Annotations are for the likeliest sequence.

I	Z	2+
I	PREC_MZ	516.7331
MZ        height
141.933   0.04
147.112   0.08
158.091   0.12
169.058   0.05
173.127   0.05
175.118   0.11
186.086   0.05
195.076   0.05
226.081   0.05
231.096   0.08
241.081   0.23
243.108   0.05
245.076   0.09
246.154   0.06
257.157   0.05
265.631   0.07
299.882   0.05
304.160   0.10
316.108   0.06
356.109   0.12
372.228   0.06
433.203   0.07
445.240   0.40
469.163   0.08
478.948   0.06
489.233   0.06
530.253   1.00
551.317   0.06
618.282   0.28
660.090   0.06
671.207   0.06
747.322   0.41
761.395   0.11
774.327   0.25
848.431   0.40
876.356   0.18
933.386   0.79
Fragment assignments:
y1 175.118
y2 246.154
y4 489.233
y5 618.282
y6 747.322
y7 876.356
y8 933.386
y1-NH3 158.091
Rank 1: VGEEENEAR - 99%
Mods: none
Elemental formula: C40H65N13O19
Share of listed intensity explained: 34%
Bonds covered: 7 of 8
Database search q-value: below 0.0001
Protein match: PHD finger protein 6 (PHF6, Q8IWS0)
Residues: 217-225
Protein's organism: Homo sapiens
Precursor neutral mass: 1031.452 Da
Specificity: one end was not made by the enzyme

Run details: The sample was prepared from Homo sapiens. The sample: strain: HCT116; material: cells; treatment: doxorubicin and biotin; dose: doxorubicin 1 µM; biotin 50 µM; time: 24 h; medium: McCoy's 5A with dialyzed FBS; extract: streptavidin enrichment of biotinylated proteins. Enzyme: trypsin. Analysis was carried out on Q Exactive. Fragment m/z values are singly charged equivalents where a charge could be assigned, and as recorded otherwise.